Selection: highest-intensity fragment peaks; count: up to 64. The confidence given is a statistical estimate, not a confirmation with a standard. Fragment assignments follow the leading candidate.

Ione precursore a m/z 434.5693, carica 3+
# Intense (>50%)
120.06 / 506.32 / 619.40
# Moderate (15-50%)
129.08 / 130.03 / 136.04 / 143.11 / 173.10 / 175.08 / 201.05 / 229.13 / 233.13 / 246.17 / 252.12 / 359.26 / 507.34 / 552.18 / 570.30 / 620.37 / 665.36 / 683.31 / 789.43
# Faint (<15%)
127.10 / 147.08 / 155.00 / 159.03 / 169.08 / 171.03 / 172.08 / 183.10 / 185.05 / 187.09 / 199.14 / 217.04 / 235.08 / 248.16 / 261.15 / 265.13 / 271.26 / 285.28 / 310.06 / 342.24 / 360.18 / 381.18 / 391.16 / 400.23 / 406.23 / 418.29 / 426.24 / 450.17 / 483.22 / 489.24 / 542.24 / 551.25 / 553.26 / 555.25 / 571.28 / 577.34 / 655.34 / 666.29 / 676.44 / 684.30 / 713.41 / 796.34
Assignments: {"y4": 506.32, "immonium F": 120.06, "y5": 619.40, "y3": 359.26, "b6": 570.30, "b6-H2O": 552.18, "y4 13C": 507.34, "y2": 246.17, "y2-NH3": 229.13, "b7": 683.31, "b7-H2O": 665.36, "b2": 252.12, "y5 13C": 620.37, "b7 2+ or y3-NH3": 342.24, "y3 13C": 360.18, "b6-H2O 13C": 553.26, "y1-NH3": 172.08, "b2-NH3": 235.08, "b7-H2O 13C": 666.29, "b6 13C": 571.28, "b5": 483.22, "b7 13C": 684.30, "y4-NH3": 489.24, "b4": 426.24, "b8": 796.34}
Assignment: HNSSGSILFLGR[+14.0157] [85%]
Mods: methylation on R12
Calculated monoisotopic mass: 1300.6888 Da
Error: -2.1 ppm
Cleavages seen: 8 of 11
Taxon: Homo sapiens
Precursor neutral mass: 1300.686 Da

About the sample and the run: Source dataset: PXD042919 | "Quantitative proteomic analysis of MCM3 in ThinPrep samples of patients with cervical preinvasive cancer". Taxonomy: Homo sapiens. enzyme=trypsin. Expect fragment mass errors of up to 0.5 m/z.